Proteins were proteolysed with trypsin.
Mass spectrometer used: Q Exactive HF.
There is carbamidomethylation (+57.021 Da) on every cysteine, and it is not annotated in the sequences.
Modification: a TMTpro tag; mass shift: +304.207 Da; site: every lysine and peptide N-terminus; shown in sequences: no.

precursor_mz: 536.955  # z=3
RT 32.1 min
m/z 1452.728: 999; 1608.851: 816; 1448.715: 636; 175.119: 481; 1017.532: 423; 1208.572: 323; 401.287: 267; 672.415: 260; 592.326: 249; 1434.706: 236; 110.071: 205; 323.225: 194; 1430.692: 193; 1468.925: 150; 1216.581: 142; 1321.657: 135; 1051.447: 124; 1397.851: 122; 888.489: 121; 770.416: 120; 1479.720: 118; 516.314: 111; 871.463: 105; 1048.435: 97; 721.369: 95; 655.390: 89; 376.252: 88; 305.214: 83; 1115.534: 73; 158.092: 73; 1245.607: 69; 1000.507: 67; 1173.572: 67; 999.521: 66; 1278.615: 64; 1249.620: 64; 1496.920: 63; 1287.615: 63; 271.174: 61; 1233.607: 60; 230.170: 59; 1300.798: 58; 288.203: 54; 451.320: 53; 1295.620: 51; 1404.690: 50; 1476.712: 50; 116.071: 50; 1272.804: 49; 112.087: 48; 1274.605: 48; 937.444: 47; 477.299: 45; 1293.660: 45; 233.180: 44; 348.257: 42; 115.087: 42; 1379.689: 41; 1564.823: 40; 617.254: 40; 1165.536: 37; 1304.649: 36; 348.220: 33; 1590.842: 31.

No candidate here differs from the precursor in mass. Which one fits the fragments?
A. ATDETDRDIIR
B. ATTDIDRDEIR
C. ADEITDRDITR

Candidate A. The b and y ion matches total 15 for A, 6 for B and 3 for C.

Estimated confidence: 0.99
Fragment ions:
R-NH3 immonium	112.087
y1-NH3+	158.092
y1+	175.119
y2-NH3+	271.174
y2+	288.203
whole tag	305.214
a1+	348.257
b1+	376.252
y3+	401.287
b2+	477.299
y4+	516.314
b3+	592.326
y5-NH3+	655.390
y5+	672.415
b4+	721.369
y6-NH3+	770.416
y7-NH3+	871.463
y7+	888.489
b6+	937.444
y8-H2O+	999.521
y8-NH3+	1000.507
y8+	1017.532
y9-NH3+	1115.534
b8+	1208.572
y10-NH3+	1216.581
y10+	1233.607
a9+	1293.660
b9+	1321.657
parent+	1608.851